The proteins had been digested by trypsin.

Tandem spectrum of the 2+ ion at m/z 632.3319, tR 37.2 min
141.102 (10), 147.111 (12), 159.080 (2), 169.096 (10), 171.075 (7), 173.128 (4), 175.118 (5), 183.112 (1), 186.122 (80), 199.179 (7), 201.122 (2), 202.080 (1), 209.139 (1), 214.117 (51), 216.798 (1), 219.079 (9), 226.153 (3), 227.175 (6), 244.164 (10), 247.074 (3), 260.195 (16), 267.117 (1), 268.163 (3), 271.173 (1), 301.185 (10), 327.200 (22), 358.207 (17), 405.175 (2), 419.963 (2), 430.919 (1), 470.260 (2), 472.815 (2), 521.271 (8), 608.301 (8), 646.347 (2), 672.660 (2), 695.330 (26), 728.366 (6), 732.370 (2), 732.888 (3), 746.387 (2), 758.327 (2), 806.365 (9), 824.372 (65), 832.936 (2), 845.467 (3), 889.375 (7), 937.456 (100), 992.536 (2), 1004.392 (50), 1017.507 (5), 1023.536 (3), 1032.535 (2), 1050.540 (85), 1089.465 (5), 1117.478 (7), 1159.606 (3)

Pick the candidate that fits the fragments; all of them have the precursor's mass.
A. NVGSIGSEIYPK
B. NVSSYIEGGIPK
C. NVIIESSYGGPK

The peptide is NVIIESSYGGPK (C). Match counts for b and y ions: 4 for A, 4 for B and 12 for C.

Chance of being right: 99%
Assigned peaks:
mz,ion
147.11,y1+
186.12,a2+
199.18,internal II-CO
214.12,b2+
226.15,y2-H2O+
227.18,internal II
244.16,y2+
301.19,y3+
327.20,b3+
358.21,y4+
521.27,y5+
608.30,y6+
695.33,y7+
806.37,y8-H2O+
824.37,y8+
937.46,y9+
1032.54,y10-H2O+
1050.54,y10+